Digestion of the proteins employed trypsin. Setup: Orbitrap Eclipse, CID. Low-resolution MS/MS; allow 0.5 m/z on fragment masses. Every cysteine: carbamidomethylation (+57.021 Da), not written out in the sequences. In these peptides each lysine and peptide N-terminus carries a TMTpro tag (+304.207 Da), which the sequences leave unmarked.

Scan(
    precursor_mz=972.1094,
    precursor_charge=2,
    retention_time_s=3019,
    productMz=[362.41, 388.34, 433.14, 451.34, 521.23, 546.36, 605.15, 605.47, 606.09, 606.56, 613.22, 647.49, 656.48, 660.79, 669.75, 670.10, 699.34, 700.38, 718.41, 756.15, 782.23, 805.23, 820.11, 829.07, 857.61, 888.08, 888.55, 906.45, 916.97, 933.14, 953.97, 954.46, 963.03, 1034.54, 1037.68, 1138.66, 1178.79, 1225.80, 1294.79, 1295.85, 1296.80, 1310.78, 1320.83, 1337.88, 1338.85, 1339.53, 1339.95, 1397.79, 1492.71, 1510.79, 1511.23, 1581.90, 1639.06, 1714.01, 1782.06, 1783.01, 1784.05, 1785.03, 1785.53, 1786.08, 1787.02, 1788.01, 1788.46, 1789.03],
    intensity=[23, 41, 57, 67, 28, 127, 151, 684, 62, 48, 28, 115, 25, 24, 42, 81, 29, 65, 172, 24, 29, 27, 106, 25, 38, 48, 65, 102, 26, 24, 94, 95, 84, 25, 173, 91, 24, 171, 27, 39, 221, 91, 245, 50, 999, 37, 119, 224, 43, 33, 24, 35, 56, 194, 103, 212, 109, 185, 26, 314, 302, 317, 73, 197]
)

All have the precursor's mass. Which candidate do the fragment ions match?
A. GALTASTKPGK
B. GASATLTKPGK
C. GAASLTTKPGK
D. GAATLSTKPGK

A, namely GALTASTKPGK. Matched b and y ions: 22 for A, 15 for B, 15 for C and 18 for D.

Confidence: near certain
Fragment assignments: 362.41 [b1] | 433.14 [b2] | 451.34 [y1] | 546.36 [b3] | 605.47 [y3] | 647.49 [b4] | 670.10 [b8 2+] | 699.34 [y8 2+] | 700.38 [b5-H2O] | 718.41 [b5] | 756.15 [y9 2+] | 888.55 [b7-H2O] | 906.45 [b7] | 963.03 [prec-H2O 2+] | 1037.68 [y4] | 1138.66 [y5] | 1225.80 [y6] | 1296.80 [y7] | 1310.78 [a8] | 1320.83 [b8-H2O] | 1338.85 [b8] | 1397.79 [y8] | 1510.79 [y9] | 1581.90 [y10]